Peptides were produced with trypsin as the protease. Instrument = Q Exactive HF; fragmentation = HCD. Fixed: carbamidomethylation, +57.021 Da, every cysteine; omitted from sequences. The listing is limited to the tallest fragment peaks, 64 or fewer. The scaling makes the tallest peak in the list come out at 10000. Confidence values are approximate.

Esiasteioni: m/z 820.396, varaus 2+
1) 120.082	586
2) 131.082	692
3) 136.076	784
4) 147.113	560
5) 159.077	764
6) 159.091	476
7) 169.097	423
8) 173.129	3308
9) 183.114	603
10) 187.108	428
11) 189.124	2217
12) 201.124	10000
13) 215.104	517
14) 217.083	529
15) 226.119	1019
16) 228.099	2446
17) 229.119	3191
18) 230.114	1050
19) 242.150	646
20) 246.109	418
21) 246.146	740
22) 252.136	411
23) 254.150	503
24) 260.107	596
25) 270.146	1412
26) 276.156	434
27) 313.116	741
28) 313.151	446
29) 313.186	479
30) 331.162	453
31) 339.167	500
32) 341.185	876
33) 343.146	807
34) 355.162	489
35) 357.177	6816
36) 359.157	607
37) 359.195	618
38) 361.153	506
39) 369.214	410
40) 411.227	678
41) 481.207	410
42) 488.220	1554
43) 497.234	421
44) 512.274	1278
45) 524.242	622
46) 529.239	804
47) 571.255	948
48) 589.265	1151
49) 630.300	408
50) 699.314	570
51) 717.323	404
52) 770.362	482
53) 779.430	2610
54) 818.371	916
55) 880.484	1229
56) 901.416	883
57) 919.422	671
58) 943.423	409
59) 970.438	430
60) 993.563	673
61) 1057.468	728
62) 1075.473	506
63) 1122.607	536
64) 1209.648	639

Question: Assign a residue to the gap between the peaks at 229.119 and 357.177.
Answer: The distance between the peaks is 128.058, which fits the residue mass of glutamine (Q), 128.059.

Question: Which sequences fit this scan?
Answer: DIQMTQTTSSLSASLG - 99%

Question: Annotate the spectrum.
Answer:
y2 189.12
y3 276.16
b2 229.12
b3 357.18
b4 488.22
b5 589.27
b6 717.32
b7 818.37
b8 919.42
b3-H2O 339.17
b5-H2O 571.26
b6-H2O 699.31
b8-H2O 901.42
b10-H2O 1075.47
a2 201.12
int(SA-CO) 131.08
int(SA) 159.08
int(SAS-H2O) 228.10
int(TQ) 230.11
int(IQ) 242.15
int(SAS) 246.11
int(QM) 260.11
int(TQT-H2O) 313.15
int(TQT) 331.16
int(QMT-H2O) 343.15
int(SLSA) 359.20
int(QMT) 361.15